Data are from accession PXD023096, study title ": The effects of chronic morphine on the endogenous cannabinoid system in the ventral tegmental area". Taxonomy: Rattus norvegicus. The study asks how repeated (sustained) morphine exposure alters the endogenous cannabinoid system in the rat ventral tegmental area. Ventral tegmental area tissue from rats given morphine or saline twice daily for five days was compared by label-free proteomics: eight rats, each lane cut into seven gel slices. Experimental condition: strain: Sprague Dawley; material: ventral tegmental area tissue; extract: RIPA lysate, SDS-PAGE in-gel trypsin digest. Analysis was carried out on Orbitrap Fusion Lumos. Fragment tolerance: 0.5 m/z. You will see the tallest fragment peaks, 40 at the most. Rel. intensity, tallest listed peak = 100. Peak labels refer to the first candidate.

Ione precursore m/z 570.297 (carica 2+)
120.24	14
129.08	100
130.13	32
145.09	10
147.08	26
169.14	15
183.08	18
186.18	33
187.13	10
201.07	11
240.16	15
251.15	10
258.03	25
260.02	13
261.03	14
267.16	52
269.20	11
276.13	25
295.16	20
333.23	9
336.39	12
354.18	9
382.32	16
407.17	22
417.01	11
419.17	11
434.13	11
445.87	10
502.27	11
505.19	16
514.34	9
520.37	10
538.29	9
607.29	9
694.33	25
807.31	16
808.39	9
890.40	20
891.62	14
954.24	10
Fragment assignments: 147.08 y1 +K, 276.13 y2 +E, 407.17 y3 +M, 520.37 y4 +I, 607.29 y5 +S, 694.33 y6 +S, 807.31 y7 +L, 186.18 b2 +GK, 333.23 b3 +M[Oxidation], 267.16 b5²⁺ +LS, 129.08 y1-H2O, 502.27 y4-H2O, 169.14 b2-NH3, 808.39 y7 isotope
ID: GKM[Oxidation]LSSIMEK
Confidence: confident
Modified residues: oxidation on M3
Molecular formula: C47H86N12O16S2
Calculated mass: 1138.5726 Da
Matched intensity: 50%
Backbone bonds with an ion: 8 of 9